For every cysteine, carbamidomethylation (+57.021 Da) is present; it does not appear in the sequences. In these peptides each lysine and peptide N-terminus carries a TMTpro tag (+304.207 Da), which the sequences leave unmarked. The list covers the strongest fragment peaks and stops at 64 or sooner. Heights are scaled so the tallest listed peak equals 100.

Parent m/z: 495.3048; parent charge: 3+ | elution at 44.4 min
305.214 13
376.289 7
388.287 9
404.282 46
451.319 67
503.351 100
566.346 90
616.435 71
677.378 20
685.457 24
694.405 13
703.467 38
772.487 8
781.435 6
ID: VVLSSQDK (0.99)
Molecular formula: C53[13C]14H116N12[15N]4O20
Theoretical neutral mass: 1482.8903 Da
Error: +1.5 ppm
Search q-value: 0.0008
Observed mass: 1482.893 Da
Ions assigned:
b2	503.35
y2	566.35
b3	616.44
y1	451.32
b1	404.28
b4	703.47
b4-18	685.46
y3-17	677.38
y3	694.41
whole tag	305.21
b5-18	772.49
a1	376.29
y4	781.44

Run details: Taxonomy: Homo sapiens. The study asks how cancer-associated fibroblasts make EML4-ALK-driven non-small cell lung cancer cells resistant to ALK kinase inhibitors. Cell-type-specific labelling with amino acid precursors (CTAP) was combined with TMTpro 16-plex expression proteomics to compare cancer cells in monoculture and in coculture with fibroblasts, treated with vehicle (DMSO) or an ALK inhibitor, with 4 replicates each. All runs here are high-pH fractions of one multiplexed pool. Conditions of this sample: run type: fraction series; extract: whole proteome (no phospho-enrichment); tmt channels: vehicle (DMSO) or ALK inhibitor (AL1), monoculture or coculture with fibroblasts, 4 replicates each; fraction: 18. The peptides result from digestion with trypsin. The instrument used was Q Exactive.